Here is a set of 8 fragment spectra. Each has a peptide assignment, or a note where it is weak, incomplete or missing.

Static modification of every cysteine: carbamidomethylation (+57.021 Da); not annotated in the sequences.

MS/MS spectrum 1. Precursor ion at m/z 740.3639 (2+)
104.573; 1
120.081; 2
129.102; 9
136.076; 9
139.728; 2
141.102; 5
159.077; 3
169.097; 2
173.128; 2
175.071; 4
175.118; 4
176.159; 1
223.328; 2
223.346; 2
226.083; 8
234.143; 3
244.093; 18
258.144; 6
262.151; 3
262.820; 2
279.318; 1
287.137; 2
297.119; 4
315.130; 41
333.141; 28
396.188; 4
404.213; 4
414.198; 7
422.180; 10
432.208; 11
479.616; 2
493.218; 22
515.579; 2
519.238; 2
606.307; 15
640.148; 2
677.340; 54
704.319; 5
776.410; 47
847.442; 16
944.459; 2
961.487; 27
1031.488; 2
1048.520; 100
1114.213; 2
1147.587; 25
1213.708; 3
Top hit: SSSAVSNAVALACSR
Reliability: 99%
Ion assignments: int SA = 159.077, b2 = 175.071, y1 = 175.118, b3-H2O = 244.093, int SAV = 258.144, y2 = 262.151, b4-H2O = 315.130, b4 = 333.141, a5 = 404.213, b5-H2O = 414.198, y3 = 422.180, b5 = 432.208, y4 = 493.218, b6 = 519.238, y5 = 606.307, y6 = 677.340, b8 = 704.319, y7 = 776.410, y8 = 847.442, y9-NH3 = 944.459, y9 = 961.487, y10-NH3 = 1031.488, y10 = 1048.520, y11 = 1147.587

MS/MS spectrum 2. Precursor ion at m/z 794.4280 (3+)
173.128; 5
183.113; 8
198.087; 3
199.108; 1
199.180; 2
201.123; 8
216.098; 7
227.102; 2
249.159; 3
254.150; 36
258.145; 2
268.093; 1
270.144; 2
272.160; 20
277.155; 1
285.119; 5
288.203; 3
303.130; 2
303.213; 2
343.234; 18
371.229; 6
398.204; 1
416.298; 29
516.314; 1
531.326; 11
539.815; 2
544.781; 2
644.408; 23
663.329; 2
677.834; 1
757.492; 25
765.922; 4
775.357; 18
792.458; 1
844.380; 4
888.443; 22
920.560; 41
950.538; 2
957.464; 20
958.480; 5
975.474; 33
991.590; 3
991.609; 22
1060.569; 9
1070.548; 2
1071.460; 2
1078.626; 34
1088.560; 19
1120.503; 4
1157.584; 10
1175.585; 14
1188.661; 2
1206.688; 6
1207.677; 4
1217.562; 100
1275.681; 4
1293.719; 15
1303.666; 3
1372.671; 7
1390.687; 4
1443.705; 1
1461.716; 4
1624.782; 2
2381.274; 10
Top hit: LSDRSSEISLSQSAYIIDLRK
Reliability: 99%
Ion assignments: a2 = 173.128, b2-H2O = 183.113, int SQ-H2O = 198.087, b2 = 201.123, int SQ = 216.098, int YI-CO = 249.159, int YI = 277.155, int SQS-H2O = 285.119, int SQS = 303.130, y2 = 303.213, y3 = 416.298, y4 = 531.326, y9++ = 539.815, b10++ = 544.781, y5 = 644.408, y6 = 757.492, b7 = 775.357, b8 = 888.443, y7 = 920.560, b9-H2O = 957.464, b9 = 975.474, y8 = 991.590, a10 = 1060.569, b10-H2O = 1070.548, y9 = 1078.626, b10 = 1088.560, b11-H2O = 1157.584, b11 = 1175.585, y10-H2O = 1188.661, y10 = 1206.688, y11 = 1293.719, b13-H2O = 1372.671, b13 = 1390.687, b14-H2O = 1443.705, b14 = 1461.716, b15 = 1624.782, precursor = 2381.274

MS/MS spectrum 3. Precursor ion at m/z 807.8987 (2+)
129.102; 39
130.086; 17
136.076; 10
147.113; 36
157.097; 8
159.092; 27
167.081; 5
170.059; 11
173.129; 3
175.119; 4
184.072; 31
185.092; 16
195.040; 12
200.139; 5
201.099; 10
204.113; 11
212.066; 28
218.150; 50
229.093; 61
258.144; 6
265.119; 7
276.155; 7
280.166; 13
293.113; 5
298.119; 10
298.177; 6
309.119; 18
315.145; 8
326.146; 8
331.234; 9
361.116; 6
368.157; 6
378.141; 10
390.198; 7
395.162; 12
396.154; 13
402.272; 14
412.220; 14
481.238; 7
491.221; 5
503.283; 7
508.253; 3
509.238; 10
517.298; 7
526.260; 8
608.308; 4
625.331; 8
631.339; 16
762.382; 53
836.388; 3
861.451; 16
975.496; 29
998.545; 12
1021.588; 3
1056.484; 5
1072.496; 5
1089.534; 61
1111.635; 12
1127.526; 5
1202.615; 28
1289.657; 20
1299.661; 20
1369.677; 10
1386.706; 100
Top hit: NNPSLNNVMNDAIAK
Reliability: 99%
Ion assignments: y1-H2O = 129.102, y1-NH3 = 130.086, y1 = 147.113, int PS-CO = 157.097, int PS-H2O = 167.081, int PS = 185.092, y2-H2O = 200.139, a2 = 201.099, b2-NH3 = 212.066, y2 = 218.150, b2 = 229.093, int PSL-H2O = 280.166, int PSL = 298.177, b3-NH3 = 309.119, b3 = 326.146, y3 = 331.234, int MND = 361.116, b4-NH3 = 396.154, y4 = 402.272, int NPSL = 412.220, b5-H2O = 508.253, b5-NH3 = 509.238, y5 = 517.298, b5 = 526.260, int PSLNNV = 625.331, y6 = 631.339, y7 = 762.382, b8-NH3 = 836.388, y8 = 861.451, y9 = 975.496, y10 = 1089.534, y11 = 1202.615, y12 = 1289.657, y13-NH3 = 1369.677, y13 = 1386.706

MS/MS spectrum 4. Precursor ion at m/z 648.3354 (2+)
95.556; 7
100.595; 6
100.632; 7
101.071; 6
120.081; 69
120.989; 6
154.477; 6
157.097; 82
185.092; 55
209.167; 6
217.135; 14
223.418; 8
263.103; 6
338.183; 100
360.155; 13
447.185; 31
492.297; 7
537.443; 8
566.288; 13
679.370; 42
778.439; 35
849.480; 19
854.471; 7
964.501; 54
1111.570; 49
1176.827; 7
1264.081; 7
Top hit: SPFDAVLLDYR
Reliability: 99%
Ion assignments: imm F = 120.081, a2 = 157.097, b2 = 185.092, y2 = 338.183, int PFD = 360.155, b4 = 447.185, y4 = 566.288, y5 = 679.370, y6 = 778.439, y7 = 849.480, y8 = 964.501, y9 = 1111.570

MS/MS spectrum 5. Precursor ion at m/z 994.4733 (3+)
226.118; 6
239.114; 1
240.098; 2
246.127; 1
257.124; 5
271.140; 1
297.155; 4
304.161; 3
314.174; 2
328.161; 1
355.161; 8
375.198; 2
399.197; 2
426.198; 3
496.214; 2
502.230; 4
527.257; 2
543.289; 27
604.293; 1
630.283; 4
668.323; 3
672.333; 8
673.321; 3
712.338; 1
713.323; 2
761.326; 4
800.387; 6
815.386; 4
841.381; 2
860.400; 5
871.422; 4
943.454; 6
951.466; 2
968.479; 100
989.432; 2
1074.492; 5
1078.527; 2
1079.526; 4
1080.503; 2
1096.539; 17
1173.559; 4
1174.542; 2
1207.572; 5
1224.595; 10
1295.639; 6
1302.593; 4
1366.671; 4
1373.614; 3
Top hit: AELPQEFQMVEGGAQAAQQPAQEPAAER
Reliability: 99%
Ion assignments: int PQ = 226.118, int QQ = 257.124, int AQA = 271.140, int QPA = 297.155, y2 = 304.161, b3 = 314.174, y6-NH3++ = 328.161, int PQE = 355.161, y3 = 375.198, int QAAQ = 399.197, int PAQE = 426.198, int PQEF = 502.230, y5 = 543.289, y11-NH3++ = 604.293, int PQEFQ = 630.283, b6 = 668.323, y6 = 672.333, int PQEFQM = 761.326, y7 = 800.387, b7 = 815.386, y8 = 871.422, b8 = 943.454, y9 = 968.479, b9 = 1074.492, y10-H2O = 1078.527, y10 = 1096.539, b10 = 1173.559, y11-NH3 = 1207.572, y11 = 1224.595, y12 = 1295.639, b11 = 1302.593, y13 = 1366.671

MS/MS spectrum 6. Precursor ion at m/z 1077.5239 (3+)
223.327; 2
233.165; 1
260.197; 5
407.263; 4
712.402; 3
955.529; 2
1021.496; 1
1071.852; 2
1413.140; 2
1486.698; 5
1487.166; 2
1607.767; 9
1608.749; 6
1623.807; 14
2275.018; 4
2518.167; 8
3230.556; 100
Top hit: IGTEADELGTRVSYDGRPENDKDYAAFLK
Reliability: 60%
Ion assignments: y2 = 260.197, y3 = 407.263, y6 = 712.402, y8 = 955.529, precursor-NH3+++ = 1071.852, b15 = 1607.767, y14 = 1623.807, precursor = 3230.556

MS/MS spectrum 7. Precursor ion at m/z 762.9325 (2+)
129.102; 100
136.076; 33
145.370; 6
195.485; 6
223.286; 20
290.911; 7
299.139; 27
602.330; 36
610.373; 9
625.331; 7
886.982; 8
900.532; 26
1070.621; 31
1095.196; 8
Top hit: YYKGIGKLPATWK
Reliability: 90%
Ion assignments: y1-H2O = 129.102, imm Y = 136.076, a2 = 299.139, y5 = 602.330, b5 = 625.331, y8 = 900.532, y10 = 1070.621

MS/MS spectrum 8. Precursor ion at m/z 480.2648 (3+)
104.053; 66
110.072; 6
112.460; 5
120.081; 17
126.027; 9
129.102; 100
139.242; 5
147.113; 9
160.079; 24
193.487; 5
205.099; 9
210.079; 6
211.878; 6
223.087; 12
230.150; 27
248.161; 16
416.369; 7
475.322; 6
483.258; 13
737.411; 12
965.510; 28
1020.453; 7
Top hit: MTKLPMFDKVTK
Reliability: 90%
Ion assignments: imm M = 104.053, imm F = 120.081, y1-H2O = 129.102, y1 = 147.113, a2 = 205.099, y2-H2O = 230.150, y2 = 248.161, y4 = 475.322, y8++ = 483.258, y6 = 737.411, y8 = 965.510

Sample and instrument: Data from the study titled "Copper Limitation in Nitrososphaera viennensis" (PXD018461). The sample originates from Nitrososphaera viennensis EN76. Peptides were produced with trypsin as the protease. Instrument = Q Exactive Plus. Fragment peaks have been charge-reduced to 1+ wherever their charge could be determined.